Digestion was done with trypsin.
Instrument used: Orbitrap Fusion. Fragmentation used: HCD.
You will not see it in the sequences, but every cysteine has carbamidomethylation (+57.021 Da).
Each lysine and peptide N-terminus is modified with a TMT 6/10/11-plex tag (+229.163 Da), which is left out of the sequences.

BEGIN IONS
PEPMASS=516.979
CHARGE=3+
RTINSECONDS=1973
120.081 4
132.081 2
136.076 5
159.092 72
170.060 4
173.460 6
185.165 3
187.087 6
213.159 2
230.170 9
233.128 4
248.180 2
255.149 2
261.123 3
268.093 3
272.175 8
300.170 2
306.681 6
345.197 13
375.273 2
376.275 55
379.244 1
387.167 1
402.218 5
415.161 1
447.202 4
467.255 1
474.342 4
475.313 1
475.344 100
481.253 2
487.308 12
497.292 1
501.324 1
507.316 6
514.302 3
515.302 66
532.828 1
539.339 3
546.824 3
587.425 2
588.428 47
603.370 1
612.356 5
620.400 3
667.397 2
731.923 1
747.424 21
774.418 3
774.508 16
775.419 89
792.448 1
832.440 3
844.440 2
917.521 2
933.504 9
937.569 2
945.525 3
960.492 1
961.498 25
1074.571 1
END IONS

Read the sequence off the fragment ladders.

Given a precursor m/z of 516.979 and a charge of 3+, the neutral mass equals 1547.915 Da.

Beginning at water plus a proton (19.018), read the y ions from the C-terminus:
y1 376.275: +357.257 = K(+229.16)
y2 475.344: +99.069 = V
y3 588.428: +113.084 = L/I
y4 774.508: +186.080 = W
y5 937.569: +163.061 = Y
What is left from the last y ion to MH+: 611.35 = a gap, not read here

b ladder from the N-terminus, baseline proton = 1.007:
b1 345.197: +344.190 = maybe D, after taking off the terminal +229.16
b2 402.218: +57.021 = G
b3 515.302: +113.084 = L/I
b4 612.356: +97.054 = P
b5 775.419: +163.063 = Y
b6 961.498: +186.079 = W
Whole peptide (MH+, less water) minus the last b ion: 569.41 = a gap, not read here

Sequence with mass gaps: [344.190]GLPYWLVK. Any L could be I.

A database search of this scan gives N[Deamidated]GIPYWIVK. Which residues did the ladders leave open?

344.190: [TMT6plex]-N[Deamidated], 344.190 by calculation
The peptide's calculated mass is 1547.912 Da.

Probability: 99%
Fragment ions: imm(Y) 136.076; imm(W) 159.092; int(IV-CO) 185.165; int(IV) 213.159; whole tag 230.170; int(PY-CO) 233.128; int(PY) 261.123; int(WI-CO) 272.175; int(WI) 300.170; b1 345.197; y1 376.275; y4-NH3 2+ 379.244; b2 402.218; int(PYW) 447.202; y2 475.344; a3 487.308; b3-H2O 497.292; b3 515.302; y3 588.428; b4 612.356; a5 747.424; y4 774.508; b5 775.419; a6 933.504; y5 937.569; b6 961.498